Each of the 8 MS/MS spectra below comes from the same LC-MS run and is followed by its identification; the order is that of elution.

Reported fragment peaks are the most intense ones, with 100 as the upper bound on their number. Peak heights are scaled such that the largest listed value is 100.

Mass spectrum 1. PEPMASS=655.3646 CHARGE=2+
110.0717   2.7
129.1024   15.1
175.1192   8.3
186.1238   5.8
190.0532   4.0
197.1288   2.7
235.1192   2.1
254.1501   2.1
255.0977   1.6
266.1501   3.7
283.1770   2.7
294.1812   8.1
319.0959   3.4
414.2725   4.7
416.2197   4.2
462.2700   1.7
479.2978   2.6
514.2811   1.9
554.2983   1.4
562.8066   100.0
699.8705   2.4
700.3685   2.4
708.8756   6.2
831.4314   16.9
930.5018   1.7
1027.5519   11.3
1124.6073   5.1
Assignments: 175.1192 (y1) | 831.4314 (y8) | 416.2197 (y8²⁺) | 930.5018 (y9) | 1027.5519 (y10) | 514.2811 (y10²⁺) | 1124.6073 (y11) | 562.8066 (y11²⁺) | 186.1238 (b2) | 283.1770 (b3) | 479.2978 (b5) | 554.2983 (y11-NH3²⁺) | 266.1501 (b3-NH3) | 462.2700 (b5-NH3) | 197.1288 (PV internal) | 294.1812 (PPV internal)
Best match: GKPPVPNSTVSAR
Match confidence: strong, 90%
Modified residues: none
Molecular formula: C56H96N18O18
Calculated mass: 1308.7150 Da
Error: -0.3 ppm
Matched intensity: 79%
Bonds covered: 5 of 12
Protein's organism: Mus musculus
Residues the ladder does not order: G1-K2, P6-A12

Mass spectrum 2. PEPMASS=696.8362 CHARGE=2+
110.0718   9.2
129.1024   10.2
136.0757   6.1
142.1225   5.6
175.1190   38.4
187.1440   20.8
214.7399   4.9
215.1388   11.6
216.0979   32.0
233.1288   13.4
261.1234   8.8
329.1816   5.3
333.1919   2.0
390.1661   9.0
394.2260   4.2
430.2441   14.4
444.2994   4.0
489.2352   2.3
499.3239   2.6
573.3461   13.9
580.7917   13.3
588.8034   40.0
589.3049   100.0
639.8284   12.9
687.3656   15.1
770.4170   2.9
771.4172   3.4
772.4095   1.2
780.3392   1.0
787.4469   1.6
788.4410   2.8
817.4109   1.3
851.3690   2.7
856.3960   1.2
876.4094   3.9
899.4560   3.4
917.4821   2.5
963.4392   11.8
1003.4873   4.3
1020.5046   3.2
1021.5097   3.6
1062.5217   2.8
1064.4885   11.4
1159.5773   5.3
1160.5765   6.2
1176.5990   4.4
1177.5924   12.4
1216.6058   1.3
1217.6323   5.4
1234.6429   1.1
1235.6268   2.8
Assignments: 333.1919 (y2) | 430.2441 (y3) | 876.4094 (y7) | 1064.4885 (y9) | 216.0979 (b2) | 329.1816 (b3) | 129.1024 (y1-H2O)
Best match: TNLTSSTEEPWK
Match confidence: strong, 90%
Modified residues: none
Molecular formula: C60H93N15O23
Calculated mass: 1391.6569 Da
Error: +0.7 ppm
Matched intensity: 16%
Bonds covered: 5 of 11
Protein's organism: Mus musculus
Residues the ladder does not order: T1-N2, T4-S5, S6-E9, W11-K12

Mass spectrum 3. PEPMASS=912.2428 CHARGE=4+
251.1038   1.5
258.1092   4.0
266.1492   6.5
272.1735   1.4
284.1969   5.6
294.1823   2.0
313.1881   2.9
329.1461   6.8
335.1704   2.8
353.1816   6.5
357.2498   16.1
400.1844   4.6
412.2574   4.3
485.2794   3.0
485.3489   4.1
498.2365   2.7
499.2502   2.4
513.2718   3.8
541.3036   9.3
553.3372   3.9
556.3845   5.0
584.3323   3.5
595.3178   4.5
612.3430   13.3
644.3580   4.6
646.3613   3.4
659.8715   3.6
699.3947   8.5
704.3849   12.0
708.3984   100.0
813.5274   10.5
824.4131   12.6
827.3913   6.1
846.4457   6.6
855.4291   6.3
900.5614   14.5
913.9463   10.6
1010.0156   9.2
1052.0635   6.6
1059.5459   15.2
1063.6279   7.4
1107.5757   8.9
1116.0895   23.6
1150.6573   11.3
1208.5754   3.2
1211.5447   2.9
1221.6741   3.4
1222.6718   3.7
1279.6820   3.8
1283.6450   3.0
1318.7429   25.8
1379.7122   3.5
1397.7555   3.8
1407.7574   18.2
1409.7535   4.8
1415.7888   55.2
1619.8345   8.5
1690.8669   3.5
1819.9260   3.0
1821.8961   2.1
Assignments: 357.2498 (y3) | 485.3489 (y4) | 556.3845 (y5) | 813.5274 (y8) | 900.5614 (y9) | 1063.6279 (y10) | 1150.6573 (y11) | 1221.6741 (y12) | 1318.7429 (y13) | 659.8715 (y13²⁺) | 1415.7888 (y14) | 708.3984 (y14²⁺) | 284.1969 (b3) | 412.2574 (b4) | 541.3036 (b5) | 612.3430 (b6) | 824.4131 (b8) | 1052.0635 (b19²⁺) | 1116.0895 (b20²⁺) | 1397.7555 (y14-H2O) | 699.3947 (y14-H2O²⁺) | 595.3178 (b6-NH3) | 1059.5459 (b10-H2O) | 1107.5757 (b20-NH3²⁺) | 1283.6450 (b24-NH3²⁺) | 251.1038 (SY internal) | 258.1092 (QE internal) | 266.1492 (PPA internal) | 313.1881 (LAQ internal) | 329.1461 (AQE internal) | 353.1816 (PPAS internal) | 400.1844 (AQEA internal) | 498.2365 (DPRE internal) | 553.3372 (PTILQ internal) | 1222.6718 (y12 isotope)
Best match: VLAQEAPDPREKENTPTILQPPASYSGTVAKPLK
Match confidence: strong, 90%
Modified residues: none
Molecular formula: C162H265N43O52
Calculated mass: 3644.9414 Da
Error: +0.2 ppm
Matched intensity: 76%
Bonds covered: 16 of 33
Protein's organism: Mus musculus
Residues the ladder does not order: V1-A3, P7-D8, P9-L19, G27-V29, P32-K34

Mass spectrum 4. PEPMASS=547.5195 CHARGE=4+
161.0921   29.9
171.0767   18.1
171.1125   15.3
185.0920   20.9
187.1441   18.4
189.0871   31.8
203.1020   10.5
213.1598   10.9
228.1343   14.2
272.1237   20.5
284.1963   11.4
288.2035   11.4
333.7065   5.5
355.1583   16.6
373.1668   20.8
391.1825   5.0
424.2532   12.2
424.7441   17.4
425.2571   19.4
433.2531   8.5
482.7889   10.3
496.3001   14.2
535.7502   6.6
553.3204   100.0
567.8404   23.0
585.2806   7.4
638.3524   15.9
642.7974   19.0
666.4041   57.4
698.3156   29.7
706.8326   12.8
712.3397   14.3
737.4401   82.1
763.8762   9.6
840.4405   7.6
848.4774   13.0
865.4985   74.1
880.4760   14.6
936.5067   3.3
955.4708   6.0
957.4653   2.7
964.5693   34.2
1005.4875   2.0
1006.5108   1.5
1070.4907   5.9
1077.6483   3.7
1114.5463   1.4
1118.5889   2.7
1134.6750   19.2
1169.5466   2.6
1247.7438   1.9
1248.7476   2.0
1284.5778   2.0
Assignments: 712.3397 (y5) | 840.4405 (y6) | 955.4708 (y7) | 1070.4907 (y8) | 535.7502 (y8²⁺) | 1169.5466 (y9) | 585.2806 (y9²⁺) | 1284.5778 (y10) | 642.7974 (y10²⁺) | 706.8326 (y11²⁺) | 698.3156 (y11-NH3²⁺)
Best match: QFISWLQDVDDKYDRMK
Match confidence: strong, 90%
Modified residues: none
Molecular formula: C98H147N25O30S
Calculated mass: 2186.0466 Da
Error: +1.0 ppm
Matched intensity: 12%
Bonds covered: 7 of 16
Protein's organism: Mus musculus
Residues the ladder does not order: Q1-L6, Y13-K17
Likely also present: STTTIGLVQALGAHLR, 3+, precursor 546.65. Ions: 189.0871 (b2) | 288.2035 (y2) | 391.1825 (b4) | 496.3001 (y4) | 553.3204 (y5) | 666.4041 (y6) | 737.4401 (y7) | 865.4985 (y8) | 964.5693 (y9) | 1077.6483 (y10) | 1134.6750 (y11)

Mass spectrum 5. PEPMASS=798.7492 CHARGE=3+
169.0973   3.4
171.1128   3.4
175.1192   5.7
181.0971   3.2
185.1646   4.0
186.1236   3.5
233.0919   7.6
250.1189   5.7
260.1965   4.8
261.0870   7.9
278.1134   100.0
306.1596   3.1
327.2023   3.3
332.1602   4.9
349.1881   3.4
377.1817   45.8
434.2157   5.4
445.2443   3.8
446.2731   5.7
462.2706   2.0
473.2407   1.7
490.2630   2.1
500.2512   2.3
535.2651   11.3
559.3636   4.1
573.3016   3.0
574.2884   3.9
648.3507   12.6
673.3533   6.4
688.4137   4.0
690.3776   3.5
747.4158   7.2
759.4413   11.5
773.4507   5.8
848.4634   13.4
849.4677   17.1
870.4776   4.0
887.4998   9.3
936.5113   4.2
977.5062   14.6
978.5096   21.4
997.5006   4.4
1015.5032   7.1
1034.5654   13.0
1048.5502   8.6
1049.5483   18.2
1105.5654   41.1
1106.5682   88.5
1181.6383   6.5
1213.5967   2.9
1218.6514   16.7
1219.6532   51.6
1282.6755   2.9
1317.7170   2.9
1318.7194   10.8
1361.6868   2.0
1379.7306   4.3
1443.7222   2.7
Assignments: 260.1965 (y2) | 446.2731 (y3) | 559.3636 (y4) | 688.4137 (y5) | 759.4413 (y6) | 887.4998 (y7) | 1034.5654 (y8) | 1181.6383 (y9) | 1282.6755 (y10) | 1379.7306 (y11) | 690.3776 (y11²⁺) | 673.3533 (b6) | 1015.5032 (b10) | 1213.5967 (b12) | 870.4776 (y7-NH3) | 997.5006 (b10-H2O)
Best match: VKESQTPASSPTFFQAELWIK
Match confidence: strong, 90%
Modified residues: none
Molecular formula: C111H168N26O33
Calculated mass: 2393.2267 Da
Error: -0.4 ppm
Matched intensity: 14%
Bonds covered: 11 of 20
Protein's organism: Mus musculus
Residues the ladder does not order: V1-T6, P7-S10, I20-K21
Likely also present: YNVLGAETVLTQMR, 2+, precursor 797.92. Ions: 175.1192 (y1) | 278.1134 (b2) | 306.1596 (y2) | 377.1817 (b3) | 434.2157 (y3) | 490.2630 (b4) | 535.2651 (y4) | 648.3507 (y5) | 747.4158 (y6) | 848.4634 (y7) | 977.5062 (y8) | 1048.5502 (y9) | 1105.5654 (y10) | 1218.6514 (y11) | 1317.7170 (y12)

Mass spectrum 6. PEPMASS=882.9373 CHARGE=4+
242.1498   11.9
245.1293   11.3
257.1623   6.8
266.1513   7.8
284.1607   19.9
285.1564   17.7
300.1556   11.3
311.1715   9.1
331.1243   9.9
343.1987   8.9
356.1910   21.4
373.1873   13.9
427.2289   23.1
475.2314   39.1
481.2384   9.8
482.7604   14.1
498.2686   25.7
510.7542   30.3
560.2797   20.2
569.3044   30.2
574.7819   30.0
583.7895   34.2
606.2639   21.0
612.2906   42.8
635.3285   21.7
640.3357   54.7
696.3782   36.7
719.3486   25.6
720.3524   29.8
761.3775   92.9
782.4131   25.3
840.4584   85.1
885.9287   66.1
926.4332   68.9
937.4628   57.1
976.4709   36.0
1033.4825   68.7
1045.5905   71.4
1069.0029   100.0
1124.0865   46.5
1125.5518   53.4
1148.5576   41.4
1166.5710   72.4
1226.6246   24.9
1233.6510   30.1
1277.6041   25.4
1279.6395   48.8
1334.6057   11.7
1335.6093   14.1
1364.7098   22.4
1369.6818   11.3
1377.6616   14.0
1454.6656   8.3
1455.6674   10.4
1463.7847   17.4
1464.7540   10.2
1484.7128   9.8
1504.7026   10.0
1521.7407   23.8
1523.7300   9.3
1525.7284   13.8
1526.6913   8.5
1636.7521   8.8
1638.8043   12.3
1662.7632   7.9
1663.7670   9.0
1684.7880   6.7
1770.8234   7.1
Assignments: 475.2314 (y4) | 612.2906 (y5) | 1521.7407 (y13) | 761.3775 (y13²⁺) | 1636.7521 (y14) | 926.4332 (y16²⁺) | 1033.4825 (y18²⁺) | 1069.0029 (y19²⁺) | 1125.5518 (y20²⁺) | 481.2384 (b4) | 937.4628 (b8) | 1166.5710 (b10) | 583.7895 (b10²⁺) | 1279.6395 (b11) | 640.3357 (b11²⁺) | 1463.7847 (b13) | 257.1623 (y2-H2O) | 1504.7026 (y13-NH3) | 510.7542 (b9-H2O²⁺) | 1148.5576 (b10-H2O) | 574.7819 (b10-H2O²⁺) | 242.1498 (QI internal) | 300.1556 (IAD internal) | 331.1243 (SQD internal) | 343.1987 (LTQ internal)
Best match: ITHEVDELTQIIADVSQDPTLPRTEDHPCQK
Match confidence: strong, 90%
Modified residues: none
Molecular formula: C150H242N42O54S
Calculated mass: 3527.7202 Da
Error: -0.0 ppm
Matched intensity: 50%
Bonds covered: 11 of 30
Protein's organism: Mus musculus
Residues the ladder does not order: I1-E4, V5-L8, T9-Q10, D14-V15, S16-Q17, P19-D26, P28-K31

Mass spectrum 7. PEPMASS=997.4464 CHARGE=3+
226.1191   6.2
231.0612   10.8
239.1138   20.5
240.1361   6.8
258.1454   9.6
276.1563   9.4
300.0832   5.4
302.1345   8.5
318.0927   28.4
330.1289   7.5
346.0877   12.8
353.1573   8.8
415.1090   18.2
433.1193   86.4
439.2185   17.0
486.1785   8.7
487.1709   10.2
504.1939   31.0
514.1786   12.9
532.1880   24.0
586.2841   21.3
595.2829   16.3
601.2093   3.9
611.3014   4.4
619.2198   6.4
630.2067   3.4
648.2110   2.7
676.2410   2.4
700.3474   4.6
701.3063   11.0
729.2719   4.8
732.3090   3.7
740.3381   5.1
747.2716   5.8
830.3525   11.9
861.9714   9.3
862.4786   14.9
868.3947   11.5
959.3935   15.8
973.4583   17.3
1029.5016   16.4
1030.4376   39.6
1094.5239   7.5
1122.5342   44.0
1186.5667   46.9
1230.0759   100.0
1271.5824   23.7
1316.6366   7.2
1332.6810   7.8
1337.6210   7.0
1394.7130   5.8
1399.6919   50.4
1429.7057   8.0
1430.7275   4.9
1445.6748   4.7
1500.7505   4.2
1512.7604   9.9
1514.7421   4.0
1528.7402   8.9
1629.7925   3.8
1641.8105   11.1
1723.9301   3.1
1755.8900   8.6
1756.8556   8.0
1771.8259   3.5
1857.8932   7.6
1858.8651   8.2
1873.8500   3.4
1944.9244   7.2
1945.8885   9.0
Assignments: 276.1563 (y2) | 439.2185 (y3) | 586.2841 (y4) | 701.3063 (y5) | 830.3525 (y6) | 959.3935 (y7) | 1030.4376 (y8) | 1271.5824 (y10) | 1399.6919 (y11) | 700.3474 (y11²⁺) | 1512.7604 (y12) | 1641.8105 (y13) | 1857.8932 (y15) | 1944.9244 (y16) | 1029.5016 (y17²⁺) | 1122.5342 (y19²⁺) | 1186.5667 (y21²⁺) | 1230.0759 (y22²⁺) | 318.0927 (b3) | 433.1193 (b4) | 532.1880 (b5) | 619.2198 (b6) | 676.2410 (b7) | 747.2716 (b8) | 258.1454 (y2-H2O) | 300.0832 (b3-H2O) | 415.1090 (b4-H2O) | 514.1786 (b5-H2O) | 601.2093 (b6-H2O) | 729.2719 (b8-H2O) | 504.1939 (a5) | 231.0612 (DD internal) | 302.1345 (DVS internal) | 330.1289 (DDV internal) | 346.0877 (DDD internal)
Best match: SDDDVSGAGELSSEELKQIAEEDFYEK
Match confidence: very strong, 99%
Modified residues: none
Molecular formula: C126H192N30O54
Calculated mass: 2989.3200 Da
Error: -0.9 ppm
Matched intensity: 73%
Bonds covered: 20 of 26
Protein's organism: Mus musculus
Residues the ladder does not order: S1-D3, G9-E10, S13-E14, Q18-I19, E26-K27

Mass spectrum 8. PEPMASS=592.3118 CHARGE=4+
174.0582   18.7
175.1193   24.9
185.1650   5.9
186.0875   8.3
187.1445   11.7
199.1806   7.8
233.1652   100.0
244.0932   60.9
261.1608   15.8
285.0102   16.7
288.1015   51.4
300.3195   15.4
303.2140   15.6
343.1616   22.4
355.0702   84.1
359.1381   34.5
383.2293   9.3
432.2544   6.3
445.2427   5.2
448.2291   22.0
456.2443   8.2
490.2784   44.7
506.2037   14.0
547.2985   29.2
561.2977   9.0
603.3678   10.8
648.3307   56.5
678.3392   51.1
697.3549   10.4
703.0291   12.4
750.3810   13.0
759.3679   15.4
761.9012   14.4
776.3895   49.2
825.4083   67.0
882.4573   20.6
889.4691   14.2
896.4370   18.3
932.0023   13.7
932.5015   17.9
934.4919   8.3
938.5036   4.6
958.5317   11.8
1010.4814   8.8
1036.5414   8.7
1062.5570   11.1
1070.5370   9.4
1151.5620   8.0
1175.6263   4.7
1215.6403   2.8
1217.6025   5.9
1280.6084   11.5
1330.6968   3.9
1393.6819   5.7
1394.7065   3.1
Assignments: 175.1193 (y1) | 303.2140 (y2) | 432.2544 (y3) | 561.2977 (y4) | 648.3307 (y5) | 776.3895 (y6) | 889.4691 (y7) | 445.2427 (y7²⁺) | 1036.5414 (y8) | 1151.5620 (y9) | 1280.6084 (y10) | 1393.6819 (y11) | 697.3549 (y11²⁺) | 882.4573 (y14²⁺) | 932.0023 (y15²⁺) | 261.1608 (b2) | 1215.6403 (b10) | 1330.6968 (b11) | 759.3679 (y6-NH3) | 233.1652 (a2) | 343.1616 (DQV internal) | 456.2443 (IDQV internal) | 932.5015 (y15²⁺ isotope)
Best match: FIDQVIEKIEDFLQSEEKR
Match confidence: very strong, 99%
Modified residues: none
Molecular formula: C106H168N26O35
Calculated mass: 2365.2165 Da
Error: +0.7 ppm
Matched intensity: 39%
Bonds covered: 14 of 18
Protein's organism: Mus musculus
Residues the ladder does not order: F1-I2, D3-Q4, I6-K8

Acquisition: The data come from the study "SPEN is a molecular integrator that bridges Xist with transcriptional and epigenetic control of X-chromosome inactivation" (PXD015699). The sample analysed here came from Mus musculus. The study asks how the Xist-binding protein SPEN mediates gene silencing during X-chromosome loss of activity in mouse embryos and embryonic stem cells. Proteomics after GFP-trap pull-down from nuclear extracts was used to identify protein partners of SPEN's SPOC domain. Recorded for this sample: material: nuclear extract; extract: GFP-trap immunoprecipitate. The enzyme used for digestion was trypsin. Peptides were fragmented with HCD and the spectra were recorded on Q Exactive HF-X.